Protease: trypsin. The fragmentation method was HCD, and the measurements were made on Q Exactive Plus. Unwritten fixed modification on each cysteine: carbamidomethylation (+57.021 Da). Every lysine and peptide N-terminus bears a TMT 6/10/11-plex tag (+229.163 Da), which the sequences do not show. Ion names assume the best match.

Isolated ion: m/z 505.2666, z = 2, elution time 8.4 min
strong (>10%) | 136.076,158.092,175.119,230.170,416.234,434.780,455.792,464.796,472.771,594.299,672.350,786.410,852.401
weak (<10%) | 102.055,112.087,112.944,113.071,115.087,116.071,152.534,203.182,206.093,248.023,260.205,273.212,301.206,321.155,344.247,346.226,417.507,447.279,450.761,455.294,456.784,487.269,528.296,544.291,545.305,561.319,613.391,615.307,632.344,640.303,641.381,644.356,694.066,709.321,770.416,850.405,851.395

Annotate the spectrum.
175.119 → y1
594.299 → y5
709.321 → y6
301.206 → b1
416.234 → b2
487.269 → b3
544.291 → b4
672.350 → b5
158.092 → y1-NH3
321.155 → y2-NH3
273.212 → a1
644.356 → a5
112.087 → immonium R-NH3
136.076 → immonium Y
230.170 → intact tag

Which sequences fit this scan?
ADAGQYR
P(correct): 99%

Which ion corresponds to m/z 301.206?
The signal at m/z 301.206 is annotated b1: the first residue (A), charge 1+.

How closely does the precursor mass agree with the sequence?
The theoretical m/z is 505.2669, which gives an error of -0.5 ppm.

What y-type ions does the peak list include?
y1, y5 and y6.